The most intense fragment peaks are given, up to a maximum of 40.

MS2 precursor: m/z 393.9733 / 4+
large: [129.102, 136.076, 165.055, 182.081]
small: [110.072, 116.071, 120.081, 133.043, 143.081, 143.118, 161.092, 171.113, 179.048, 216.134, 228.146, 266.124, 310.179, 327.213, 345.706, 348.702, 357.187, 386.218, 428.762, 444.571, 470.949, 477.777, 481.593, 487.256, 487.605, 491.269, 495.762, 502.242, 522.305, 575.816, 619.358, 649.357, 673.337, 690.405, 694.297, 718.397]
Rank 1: KSKLLDHDNVKYL (prob. 90%)
Theoretical neutral mass: 1571.8671 Da; Mass error: -1.9 ppm; Intensity explained: 22%; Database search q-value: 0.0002; From protein: Ganglioside-induced differentiation-associated protein 1 (GDAP1, Q8TB36); Position in protein: 193-205; Precursor neutral mass: 1571.864 Da; Order not shown by the fragments: K1-S2, K3-L5, D6-V10, K11-L13
Assignments: 136.08 is immonium Y; 110.07 is immonium H; 310.18 is y5-NH3^2+; 216.13 is b2; 502.24 is y8^2+; 575.82 is b10^2+

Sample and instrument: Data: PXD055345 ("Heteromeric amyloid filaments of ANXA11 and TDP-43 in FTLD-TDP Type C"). Sample source (organism): Homo sapiens. Proteins were digested with chymotrypsin. MS2 spectra: HCD, acquired on Q Exactive Plus.